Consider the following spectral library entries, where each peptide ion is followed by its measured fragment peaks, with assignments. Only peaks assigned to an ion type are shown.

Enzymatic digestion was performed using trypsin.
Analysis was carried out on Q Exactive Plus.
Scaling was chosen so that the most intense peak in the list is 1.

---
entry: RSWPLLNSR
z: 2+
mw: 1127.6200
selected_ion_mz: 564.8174
mz: [86.0969,87.0556,112.0872,157.1079,158.0917,159.0914,175.1187,200.1389,227.1132,228.1343,244.1399,245.1239,262.1511,264.1392,359.1656,430.2195,555.8117,556.3040,612.3602,640.3557,699.4150,725.4461,753.4441,867.4783,885.4913,954.5165,972.5256]
h: [0.633,0.103,0.166,0.186,0.126,0.109,0.324,0.201,0.099,0.051,0.030,0.099,0.060,0.060,0.068,0.114,0.246,1.000,0.057,0.165,0.234,0.059,0.116,0.081,0.163,0.063,0.229]
ann: ["imm(L/I)","imm(N)","imm(R-NH3)","y1-H2O","y1-NH3","imm(W)","y1","internal-LN-CO","b2-NH3","internal-LN","b2","y2-NH3","y2","b4++","y3-NH3","b3","parent-H2O++","parent-NH3++","a5","b5","y6","a6","b6","b7","y7","b8","y8"]
Conf.: secure